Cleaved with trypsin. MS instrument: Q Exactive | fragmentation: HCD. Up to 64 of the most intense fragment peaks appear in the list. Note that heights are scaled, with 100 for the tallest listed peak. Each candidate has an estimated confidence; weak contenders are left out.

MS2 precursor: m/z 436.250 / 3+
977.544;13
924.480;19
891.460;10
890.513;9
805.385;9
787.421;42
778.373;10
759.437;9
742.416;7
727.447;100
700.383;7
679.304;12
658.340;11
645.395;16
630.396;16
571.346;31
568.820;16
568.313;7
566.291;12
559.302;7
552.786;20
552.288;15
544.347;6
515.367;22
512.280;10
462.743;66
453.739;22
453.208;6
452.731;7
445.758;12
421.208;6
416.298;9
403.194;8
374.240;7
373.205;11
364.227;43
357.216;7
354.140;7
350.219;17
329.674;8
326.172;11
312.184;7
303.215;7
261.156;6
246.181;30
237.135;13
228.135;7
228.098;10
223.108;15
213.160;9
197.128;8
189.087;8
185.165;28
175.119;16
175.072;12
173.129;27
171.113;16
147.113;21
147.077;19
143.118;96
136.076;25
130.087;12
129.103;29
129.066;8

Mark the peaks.
* 147.113 = y1
* 246.181 = y2
* 571.346 = y5
* 700.383 = y6
* 787.421 = y7
* 924.480 = y8
* 462.743 = y8++
* 512.280 = y9++
* 568.820 = y10++
* 171.113 = b2
* 129.103 = y1-H2O
* 130.087 = y1-NH3
* 357.216 = y3-H2O
* 453.739 = y8-H2O++
* 143.118 = a2
* 326.172 = EPV internal
* 350.219 = IVH internal
* 354.140 = HSE internal
* 453.208 = VHSE internal

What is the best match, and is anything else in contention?
GIIVHSEPVEVK (prob. 99%)

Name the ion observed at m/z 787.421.
mz=787.421; ion=y7; description=the last 7 residues (SEPVEVK), charge 1+

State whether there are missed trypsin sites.
None.

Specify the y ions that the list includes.
y1, y2, y5, y6, y7, y8, y9 and y10.

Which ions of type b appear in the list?
b2.